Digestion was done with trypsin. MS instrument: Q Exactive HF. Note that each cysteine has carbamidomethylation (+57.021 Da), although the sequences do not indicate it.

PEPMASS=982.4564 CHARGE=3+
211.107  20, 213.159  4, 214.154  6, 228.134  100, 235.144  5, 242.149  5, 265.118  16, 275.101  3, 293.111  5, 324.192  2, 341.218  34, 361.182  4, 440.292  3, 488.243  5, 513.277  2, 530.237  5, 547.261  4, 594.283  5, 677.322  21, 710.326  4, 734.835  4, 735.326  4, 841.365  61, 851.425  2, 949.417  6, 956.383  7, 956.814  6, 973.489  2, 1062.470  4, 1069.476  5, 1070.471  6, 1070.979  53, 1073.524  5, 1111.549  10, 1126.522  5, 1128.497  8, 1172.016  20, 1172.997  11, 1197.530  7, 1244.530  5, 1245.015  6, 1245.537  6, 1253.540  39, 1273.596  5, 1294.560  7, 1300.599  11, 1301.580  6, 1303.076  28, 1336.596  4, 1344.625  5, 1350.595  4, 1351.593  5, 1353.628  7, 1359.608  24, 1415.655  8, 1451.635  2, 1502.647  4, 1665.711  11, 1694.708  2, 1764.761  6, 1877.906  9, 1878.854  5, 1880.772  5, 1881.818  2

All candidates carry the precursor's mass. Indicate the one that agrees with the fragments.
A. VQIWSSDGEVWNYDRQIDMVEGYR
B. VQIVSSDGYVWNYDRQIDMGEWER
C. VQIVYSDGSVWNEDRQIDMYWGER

It's C: VQIVYSDGSVWNEDRQIDMYWGER. The matched b and y ions number 4 for A, 7 for B and 20 for C.

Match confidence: 99%
Marked peaks: b2 at 228.134; y6 at 841.365; y17 2+ at 1070.979; y20 2+ at 1253.540; b3 at 341.218; y21 2+ at 1303.076; y22 2+ at 1359.608; y10 2+ at 677.322; b2-NH3 at 211.107; y19 2+ at 1172.016; y18 2+ at 1128.497; y7 at 956.383; y9 at 1197.530; y21-NH3 2+ at 1294.560; y10 at 1353.628; y20-NH3 2+ at 1245.015; int. QI-CO at 214.154; y14 2+ at 949.417; y8 13C at 1070.471; y20-H2O 2+ at 1244.530; y8 at 1069.476; int. QI at 242.149; y4-NH3 at 530.237; y17-NH3 2+ at 1062.470; int. IV at 213.159; y3 at 361.182; y5 at 710.326; y10-NH3 at 1336.596; y11 2+ at 734.835; y22-H2O 2+ at 1350.595; y4 at 547.261; b4 at 440.292; y11-NH3 at 1451.635; int. DRQI at 513.277; b3-NH3 at 324.192; y13-NH3 at 1694.708